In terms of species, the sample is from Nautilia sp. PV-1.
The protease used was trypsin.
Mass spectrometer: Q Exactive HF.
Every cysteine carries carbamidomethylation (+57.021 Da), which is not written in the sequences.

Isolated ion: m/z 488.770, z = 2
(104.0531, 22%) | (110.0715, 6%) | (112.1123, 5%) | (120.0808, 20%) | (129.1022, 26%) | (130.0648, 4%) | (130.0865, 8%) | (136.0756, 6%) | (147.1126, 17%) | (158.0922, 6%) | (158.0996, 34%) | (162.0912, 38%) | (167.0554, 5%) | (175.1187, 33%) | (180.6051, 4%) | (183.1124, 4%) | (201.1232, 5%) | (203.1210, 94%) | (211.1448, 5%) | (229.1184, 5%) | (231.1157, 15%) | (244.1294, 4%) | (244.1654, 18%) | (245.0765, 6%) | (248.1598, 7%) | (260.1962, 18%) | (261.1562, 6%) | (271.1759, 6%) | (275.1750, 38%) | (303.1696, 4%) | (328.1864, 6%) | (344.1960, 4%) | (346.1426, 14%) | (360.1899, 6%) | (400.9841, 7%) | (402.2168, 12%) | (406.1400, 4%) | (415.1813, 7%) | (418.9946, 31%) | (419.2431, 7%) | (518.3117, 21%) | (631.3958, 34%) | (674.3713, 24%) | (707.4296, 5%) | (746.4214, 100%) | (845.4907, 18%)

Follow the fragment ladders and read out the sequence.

At charge 2+, a precursor m/z of 488.770 gives a neutral mass of 975.525 Da.

y series (read from the C-terminus; start 19.018, water plus a proton):
y1 175.1187: +156.1009 = R
y3 419.2431: +244.1244 = a gap consistent with F + P, or L/I + M
y4 518.3117: +99.0686 = V
y5 631.3958: +113.0841 = L/I
y6 746.4214: +115.0256 = D
y7 845.4907: +99.0693 = V
Remaining mass between the last y ion and MH+: 131.04 = M

Beginning at a proton (1.007), read the b ions from the N-terminus:
b2 231.1157: +230.1084 = a gap consistent with E + T, or M + V
b3 346.1426: +115.0269 = D

Result: MVDLV{244.1244}R, incomplete where a mass is shown. L is written for L/I.

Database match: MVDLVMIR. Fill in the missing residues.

MI weighs 244.125, for the gap of 244.1244.
Calculated mass 975.525 Da; observed 975.525 Da.

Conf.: near certain
Interpreted peaks: 104.05: imm(M), 158.09: y1-NH3, 175.12: y1, 201.12: int(DL-CO), 203.12: a2, 229.12: int(DL), 231.12: b2, 271.18: y2-NH3, 328.19: int(VDL), 346.14: b3, 402.22: y3-NH3, 419.24: y3, 518.31: y4, 631.40: y5, 746.42: y6, 845.49: y7